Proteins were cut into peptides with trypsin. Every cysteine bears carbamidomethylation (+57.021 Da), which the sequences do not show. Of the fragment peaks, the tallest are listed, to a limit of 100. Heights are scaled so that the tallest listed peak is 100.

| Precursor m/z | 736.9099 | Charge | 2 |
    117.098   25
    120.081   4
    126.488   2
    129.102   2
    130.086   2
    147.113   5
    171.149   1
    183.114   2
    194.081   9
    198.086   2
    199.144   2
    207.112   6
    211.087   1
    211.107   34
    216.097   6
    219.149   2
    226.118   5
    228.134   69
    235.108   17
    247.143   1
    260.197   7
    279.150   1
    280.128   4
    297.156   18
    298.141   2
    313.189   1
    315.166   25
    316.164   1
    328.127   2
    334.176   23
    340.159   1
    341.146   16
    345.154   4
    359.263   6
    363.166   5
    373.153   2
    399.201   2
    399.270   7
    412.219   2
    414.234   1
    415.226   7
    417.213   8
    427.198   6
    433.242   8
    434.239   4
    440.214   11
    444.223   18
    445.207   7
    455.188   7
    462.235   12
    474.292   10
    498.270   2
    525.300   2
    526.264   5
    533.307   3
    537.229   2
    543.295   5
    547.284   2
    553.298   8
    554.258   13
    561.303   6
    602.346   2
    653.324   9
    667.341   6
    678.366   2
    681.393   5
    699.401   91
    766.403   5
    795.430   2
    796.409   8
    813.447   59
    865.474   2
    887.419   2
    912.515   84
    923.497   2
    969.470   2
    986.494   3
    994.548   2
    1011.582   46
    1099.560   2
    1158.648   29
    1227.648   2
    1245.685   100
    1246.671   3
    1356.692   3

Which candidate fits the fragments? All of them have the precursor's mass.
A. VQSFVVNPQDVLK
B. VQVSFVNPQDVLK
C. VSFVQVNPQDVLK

A, i.e. VQSFVVNPQDVLK.

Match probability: 99%
Matched peaks: [(147.113, "y1"), (260.197, "y2"), (359.263, "y3"), (474.292, "y4"), (602.346, "y5"), (699.401, "y6"), (813.447, "y7"), (912.515, "y8"), (1011.582, "y9"), (1158.648, "y10"), (1245.685, "y11"), (228.134, "b2"), (315.166, "b3"), (462.235, "b4"), (561.303, "b5"), (129.102, "y1-H2O"), (130.086, "y1-NH3"), (681.393, "y6-H2O"), (795.430, "y7-H2O"), (994.548, "y9-NH3"), (678.366, "y12-H2O 2+"), (211.107, "b2-NH3"), (297.156, "b3-H2O"), (298.141, "b3-NH3"), (444.223, "b4-H2O"), (445.207, "b4-NH3"), (543.295, "b5-H2O"), (434.239, "a4"), (533.307, "a5"), (171.149, "int(VV-CO)"), (198.086, "int(QS-H2O)"), (199.144, "int(VV)"), (207.112, "int(SF-CO)"), (216.097, "int(QS)"), (219.149, "int(FV-CO)"), (226.118, "int(PQ)"), (235.108, "int(SF)"), (247.143, "int(FV)"), (313.189, "int(VVN)"), (316.164, "int(SFV-H2O)"), (334.176, "int(SFV)"), (340.159, "int(NPQ)"), (341.146, "int(PQD)"), (345.154, "int(QSF-H2O)"), (363.166, "int(QSF)"), (433.242, "int(SFVV)"), (440.214, "int(PQDV)"), (455.188, "int(NPQD)"), (553.298, "int(PQDVL)"), (120.081, "immonium F")]